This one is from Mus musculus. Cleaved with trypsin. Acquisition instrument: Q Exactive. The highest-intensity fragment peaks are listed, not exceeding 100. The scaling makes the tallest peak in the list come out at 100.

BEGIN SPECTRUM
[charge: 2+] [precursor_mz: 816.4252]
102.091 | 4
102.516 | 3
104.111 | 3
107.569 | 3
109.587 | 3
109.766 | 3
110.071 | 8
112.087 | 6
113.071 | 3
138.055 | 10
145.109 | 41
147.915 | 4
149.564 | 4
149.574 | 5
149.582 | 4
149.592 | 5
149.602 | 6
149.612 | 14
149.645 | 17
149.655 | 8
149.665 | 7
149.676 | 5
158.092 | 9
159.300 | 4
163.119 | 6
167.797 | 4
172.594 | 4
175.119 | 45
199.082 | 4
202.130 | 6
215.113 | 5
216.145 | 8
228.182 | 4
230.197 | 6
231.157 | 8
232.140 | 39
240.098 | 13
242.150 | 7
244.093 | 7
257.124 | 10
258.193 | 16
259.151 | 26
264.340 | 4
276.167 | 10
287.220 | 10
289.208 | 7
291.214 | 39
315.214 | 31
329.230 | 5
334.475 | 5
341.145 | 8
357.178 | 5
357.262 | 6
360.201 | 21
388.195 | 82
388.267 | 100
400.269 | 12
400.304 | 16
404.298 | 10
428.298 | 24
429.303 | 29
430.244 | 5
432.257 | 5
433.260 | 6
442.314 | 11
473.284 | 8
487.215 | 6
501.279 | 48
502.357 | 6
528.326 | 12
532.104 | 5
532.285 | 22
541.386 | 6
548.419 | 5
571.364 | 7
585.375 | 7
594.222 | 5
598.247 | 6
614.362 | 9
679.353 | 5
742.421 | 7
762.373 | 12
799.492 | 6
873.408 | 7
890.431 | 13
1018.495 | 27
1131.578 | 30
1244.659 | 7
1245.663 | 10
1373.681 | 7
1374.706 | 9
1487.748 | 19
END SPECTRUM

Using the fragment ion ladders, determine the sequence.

At charge 2+, a precursor m/z of 816.4252 gives a neutral mass of 1630.836 Da.

The y ladder begins at 19.018 (water plus a proton) and is read from the C-terminus:
y1 175.119: +156.101 = R
y2 276.167: +101.048 = T
y4 532.285: +256.118 = maybe Q + Q
y6 762.373: +230.088 = a gap, perhaps E + T
y7 890.431: +128.058 = Q
y8 1018.495: +128.064 = Q
y9 1131.578: +113.083 = L/I
y10 1244.659: +113.081 = L/I
Intact peptide (MH+) less the final y ion: 387.18 = a gap, perhaps D + Q, or E + N, or G + W, after taking off the terminal +144.10

b fragments, read from the N-terminus, starting with one proton (1.007):
b1 259.151: +258.144 = N with the terminal +144.10
b2 388.195: +129.044 = E
b3 501.279: +113.084 = L/I
b4 614.362: +113.083 = L/I
b5 742.421: +128.059 = Q

From these steps alone: (+144.10)-NELLQQ[230.088 Da][256.118 Da]TR. Each L may be isoleucine.

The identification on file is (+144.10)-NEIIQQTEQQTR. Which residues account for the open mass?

- TE: calculated 230.090, observed 230.088
- QQ: calculated 256.117, observed 256.118
Peptide mass: 1630.840 Da (calculated).

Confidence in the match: almost certain, 99%
Annotated peaks:
175.119 → y1 +R
276.167 → y2 +T
532.285 → y4 +QQ
762.373 → y6 +TE
890.431 → y7 +Q
1018.495 → y8 +Q
1131.578 → y9 +I
1244.659 → y10 +I
259.151 → b1 +(+144.10)-N
388.195 → b2 +E
501.279 → b3 +I
614.362 → b4 +I
742.421 → b5 +Q
158.092 → y1-17
873.408 → y7-17
231.157 → a1
360.201 → a2
473.284 → a3
487.215 → int(QQTE)
112.087 → imm R-17
145.109 → intact tag
1245.663 → y10 isotope